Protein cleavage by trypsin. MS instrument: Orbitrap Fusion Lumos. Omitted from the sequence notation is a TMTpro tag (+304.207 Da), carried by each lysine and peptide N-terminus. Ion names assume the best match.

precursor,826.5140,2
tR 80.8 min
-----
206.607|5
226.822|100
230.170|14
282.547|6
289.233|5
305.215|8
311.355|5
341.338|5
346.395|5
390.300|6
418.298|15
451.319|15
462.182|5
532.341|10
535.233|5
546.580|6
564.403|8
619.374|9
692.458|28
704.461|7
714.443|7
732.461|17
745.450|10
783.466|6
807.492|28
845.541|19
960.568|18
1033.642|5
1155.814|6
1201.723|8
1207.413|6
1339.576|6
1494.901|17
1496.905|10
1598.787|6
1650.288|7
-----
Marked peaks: 692.458 [y4+], 807.492 [y5+], 845.541 [b5+], 960.568 [b6+], 732.461 [b4+], 451.319 [y1+], 418.298 [b1+], 532.341 [b2+], 619.374 [b3+], 305.215 [tag ion], 564.403 [y2+], 704.461 [a4+], 714.443 [b4-H2O+], 390.300 [a1+]
Peptide: LNSLLDGALK
Estimated confidence: 0.99
PTMs: only the fixed ones; Elemental formula: C62[13C]14H132N14[15N]4O21; Calculated monoisotopic mass: 1651.0166 Da; Precursor error: -1.9 ppm; Intensity explained: 44%; Neutral mass: 1651.013 Da; Residues the ladder does not order: G7-A8